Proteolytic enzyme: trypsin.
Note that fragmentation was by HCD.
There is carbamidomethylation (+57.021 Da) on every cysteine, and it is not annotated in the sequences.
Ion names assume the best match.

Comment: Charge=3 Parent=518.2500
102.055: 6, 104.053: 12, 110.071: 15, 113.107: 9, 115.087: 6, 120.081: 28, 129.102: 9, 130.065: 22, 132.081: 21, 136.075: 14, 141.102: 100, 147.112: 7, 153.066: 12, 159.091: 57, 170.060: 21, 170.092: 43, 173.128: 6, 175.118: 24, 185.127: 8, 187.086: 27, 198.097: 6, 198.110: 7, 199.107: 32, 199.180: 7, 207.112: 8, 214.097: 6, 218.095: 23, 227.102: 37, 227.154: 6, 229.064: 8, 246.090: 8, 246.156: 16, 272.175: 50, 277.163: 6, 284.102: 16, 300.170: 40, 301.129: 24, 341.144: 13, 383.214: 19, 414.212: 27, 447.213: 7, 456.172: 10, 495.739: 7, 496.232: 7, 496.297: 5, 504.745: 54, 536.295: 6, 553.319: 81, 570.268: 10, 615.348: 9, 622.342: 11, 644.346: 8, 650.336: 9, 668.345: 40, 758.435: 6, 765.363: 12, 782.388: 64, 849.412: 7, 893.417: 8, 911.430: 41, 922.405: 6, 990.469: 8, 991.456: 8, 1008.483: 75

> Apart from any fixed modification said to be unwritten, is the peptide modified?
Yes, modified as follows: deamidation on N8.

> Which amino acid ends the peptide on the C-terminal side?
Arginine, symbol R.

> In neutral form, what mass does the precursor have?
Neutral mass: 1551.728 Da; formula: (m/z − 1.00728) × 3.

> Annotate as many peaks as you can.
175.118: y1, 246.156: y2, 383.214: y3, 496.297: y4, 553.319: y5, 277.163: y5 2+, 668.345: y6, 782.388: y7, 911.430: y8, 1008.483: y9, 504.745: y9 2+, 570.268: y10 2+, 300.170: b2, 414.212: b3, 536.295: y5-NH3, 765.363: y7-NH3, 893.417: y8-H2O, 447.213: y8-H2O 2+, 990.469: y9-H2O, 991.456: y9-NH3, 495.739: y9-H2O 2+, 496.232: y9-NH3 2+, 272.175: a2, 199.107: internal PE-CO, 218.095: internal NM-CO, 227.102: internal PE, 246.090: internal NM, 301.129: internal WN, 341.144: internal PEN, 456.172: internal PENN(+0.98), 102.055: E immonium, 104.053: M immonium, 110.071: H immonium, 159.091: W immonium

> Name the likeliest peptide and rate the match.
1. LWNMPENN(+0.98)GLHAR | 99%

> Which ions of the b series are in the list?
b2 and b3.

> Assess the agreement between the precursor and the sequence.
Calc. m/z 518.2490, error +1.9 ppm.